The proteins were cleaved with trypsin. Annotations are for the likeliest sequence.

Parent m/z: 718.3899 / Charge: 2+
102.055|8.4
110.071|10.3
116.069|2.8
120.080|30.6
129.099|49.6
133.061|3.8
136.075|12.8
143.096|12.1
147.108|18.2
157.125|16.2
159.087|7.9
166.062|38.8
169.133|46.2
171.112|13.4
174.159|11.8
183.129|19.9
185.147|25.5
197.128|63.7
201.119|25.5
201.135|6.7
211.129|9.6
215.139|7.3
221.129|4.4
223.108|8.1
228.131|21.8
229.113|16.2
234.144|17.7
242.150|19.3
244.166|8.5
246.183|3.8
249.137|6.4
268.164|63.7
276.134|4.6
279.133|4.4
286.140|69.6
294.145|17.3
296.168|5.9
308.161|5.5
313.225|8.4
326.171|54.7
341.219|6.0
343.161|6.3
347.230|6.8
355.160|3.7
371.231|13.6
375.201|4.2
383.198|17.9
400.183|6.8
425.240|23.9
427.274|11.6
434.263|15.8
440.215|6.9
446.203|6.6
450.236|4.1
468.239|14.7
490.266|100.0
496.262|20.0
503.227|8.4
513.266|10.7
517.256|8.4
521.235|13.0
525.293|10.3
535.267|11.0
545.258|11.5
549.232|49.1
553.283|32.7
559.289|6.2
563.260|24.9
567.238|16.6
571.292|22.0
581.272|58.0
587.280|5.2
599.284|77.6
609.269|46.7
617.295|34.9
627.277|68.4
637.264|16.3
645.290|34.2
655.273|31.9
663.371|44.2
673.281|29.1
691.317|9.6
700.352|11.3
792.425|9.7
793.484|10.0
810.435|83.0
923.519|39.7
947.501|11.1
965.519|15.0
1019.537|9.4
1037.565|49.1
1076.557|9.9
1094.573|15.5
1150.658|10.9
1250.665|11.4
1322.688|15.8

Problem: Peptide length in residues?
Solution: 13 amino acid residues.

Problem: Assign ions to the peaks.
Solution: 120.08 [imm(F)] | 171.11 [b2+] | 234.14 [y2+] | 286.14 [b3+] | 341.22 [internal LNL] | 343.16 [internal DLN] | 347.23 [y3+] | 375.20 [internal NLF] | 400.18 [internal GDLN] | 434.26 [y4+] | 490.27 [internal LFTQ] | 513.27 [b5+] | 663.37 [y6+] | 792.43 [y7-H2O+] | 810.44 [y7+] | 923.52 [y8+] | 1019.54 [y9-H2O+] | 1037.57 [y9+] | 1150.66 [y10+] | 1322.69 [y12+]

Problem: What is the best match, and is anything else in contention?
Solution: LGDLNLFTQSLSK, 0.99

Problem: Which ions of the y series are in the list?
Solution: y2, y3, y4, y6, y7, y8, y9, y10 and y12.

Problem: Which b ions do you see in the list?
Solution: b2, b3 and b5.

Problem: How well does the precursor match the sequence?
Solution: Against the calculated m/z of 718.3932, the error is -4.6 ppm.